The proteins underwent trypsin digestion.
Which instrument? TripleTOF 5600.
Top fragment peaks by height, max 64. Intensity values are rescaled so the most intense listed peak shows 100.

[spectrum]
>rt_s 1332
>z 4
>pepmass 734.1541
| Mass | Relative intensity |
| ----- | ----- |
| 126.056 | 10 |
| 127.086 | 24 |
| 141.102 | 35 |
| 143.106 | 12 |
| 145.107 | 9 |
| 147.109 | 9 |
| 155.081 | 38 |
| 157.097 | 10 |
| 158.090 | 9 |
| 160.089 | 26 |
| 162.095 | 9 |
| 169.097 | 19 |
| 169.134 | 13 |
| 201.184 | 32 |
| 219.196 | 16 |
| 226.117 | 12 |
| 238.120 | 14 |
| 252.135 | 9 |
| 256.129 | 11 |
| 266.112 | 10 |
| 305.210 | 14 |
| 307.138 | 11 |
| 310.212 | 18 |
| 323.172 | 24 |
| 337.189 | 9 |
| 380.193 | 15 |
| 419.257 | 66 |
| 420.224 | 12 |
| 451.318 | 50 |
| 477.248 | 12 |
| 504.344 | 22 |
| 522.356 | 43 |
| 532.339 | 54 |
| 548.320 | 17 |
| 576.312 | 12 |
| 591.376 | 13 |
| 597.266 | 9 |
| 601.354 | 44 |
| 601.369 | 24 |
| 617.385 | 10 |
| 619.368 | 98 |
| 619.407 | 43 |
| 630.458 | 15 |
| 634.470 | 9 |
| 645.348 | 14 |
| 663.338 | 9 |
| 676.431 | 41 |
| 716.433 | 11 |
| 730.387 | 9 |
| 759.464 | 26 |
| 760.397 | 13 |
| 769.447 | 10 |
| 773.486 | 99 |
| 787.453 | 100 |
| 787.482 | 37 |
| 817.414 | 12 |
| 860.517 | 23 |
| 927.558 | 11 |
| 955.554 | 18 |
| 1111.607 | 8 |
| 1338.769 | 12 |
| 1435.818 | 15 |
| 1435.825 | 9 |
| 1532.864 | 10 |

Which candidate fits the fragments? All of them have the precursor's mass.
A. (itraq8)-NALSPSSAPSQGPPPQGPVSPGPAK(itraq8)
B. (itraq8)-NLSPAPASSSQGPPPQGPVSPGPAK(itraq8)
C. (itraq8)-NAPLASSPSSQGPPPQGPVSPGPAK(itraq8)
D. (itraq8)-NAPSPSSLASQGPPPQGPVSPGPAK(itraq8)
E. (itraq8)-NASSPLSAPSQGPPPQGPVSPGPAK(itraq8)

B ((itraq8)-NLSPAPASSSQGPPPQGPVSPGPAK(itraq8)). b and y ions matched: 12 for A, 16 for B, 11 for C, 11 for D and 11 for E.

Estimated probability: 99%
Fragment matches: {"127.086": "internal-GP-CO", "141.102": "internal-PA-CO", "155.081": "internal-GP", "169.097": "internal-PA", "226.117": "internal-PQ", "238.120": "internal-SPA-H2O", "252.135": "internal-GPP", "256.129": "internal-SPA", "310.212": "y3++", "323.172": "internal-PPQ", "337.189": "internal-PAPA", "380.193": "internal-QGPP", "419.257": "b1", "420.224": "internal-PPPQ", "451.318": "y1", "477.248": "internal-PPPQG", "504.344": "a2", "522.356": "y2", "532.339": "b2", "548.320": "y9-H2O++", "576.312": "internal-PPQGPV", "591.376": "a3", "601.354": "b3-H2O", "619.368": "b3", "619.407": "y3", "676.431": "y4", "716.433": "b4", "759.464": "a5", "769.447": "b5-H2O", "773.486": "y5", "787.453": "b5", "860.517": "y6", "927.558": "a7", "955.554": "b7", "1111.607": "b9-H2O", "1338.769": "y11", "1435.818": "y12", "1532.864": "y13"}